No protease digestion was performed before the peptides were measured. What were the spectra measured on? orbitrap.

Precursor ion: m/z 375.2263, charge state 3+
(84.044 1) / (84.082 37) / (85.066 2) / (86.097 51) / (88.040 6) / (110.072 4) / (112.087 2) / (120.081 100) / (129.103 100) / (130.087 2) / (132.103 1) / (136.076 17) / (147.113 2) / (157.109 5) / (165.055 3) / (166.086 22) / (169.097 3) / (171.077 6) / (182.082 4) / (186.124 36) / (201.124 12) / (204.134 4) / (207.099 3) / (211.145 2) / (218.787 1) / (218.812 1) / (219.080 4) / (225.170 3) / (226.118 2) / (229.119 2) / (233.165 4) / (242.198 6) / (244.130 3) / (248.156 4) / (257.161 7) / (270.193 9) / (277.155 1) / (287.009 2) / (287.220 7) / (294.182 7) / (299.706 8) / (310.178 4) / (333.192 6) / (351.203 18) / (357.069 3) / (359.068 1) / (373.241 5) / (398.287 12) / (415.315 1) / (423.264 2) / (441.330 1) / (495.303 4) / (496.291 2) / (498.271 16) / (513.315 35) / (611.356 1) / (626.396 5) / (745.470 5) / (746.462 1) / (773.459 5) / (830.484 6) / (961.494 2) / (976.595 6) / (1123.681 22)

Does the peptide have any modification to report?
No modifications to list.

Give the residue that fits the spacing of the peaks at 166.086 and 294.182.
The spacing comes out at 128.096. That corresponds to lysine (K), residue mass 128.095.

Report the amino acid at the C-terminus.
Phenylalanine, F.

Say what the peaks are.
- imm. F, 120.081
- imm. L/I, 86.097
- imm. K-NH3, 84.082
- internal GK, 186.124
- b4, 513.315
- y1, 166.086
- y3, 351.203
- y4, 498.271
- internal DL-CO, 201.124
- b3, 398.287
- b2, 270.193
- b4++, 257.161
- y2, 294.182
- a2, 242.198
- imm. D, 88.040
- b7, 830.484
- y3-H2O, 333.192
- b5, 626.396
- b4-H2O, 495.303
- b4-H2O++, 248.156
- internal KD, 244.130
- b4-NH3, 496.291
- internal DL, 229.119
- imm. R-NH3, 112.087
- y5, 611.356
- y2-NH3, 277.155

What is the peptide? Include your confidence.
RLKDLFGKF
ID confidence: near certain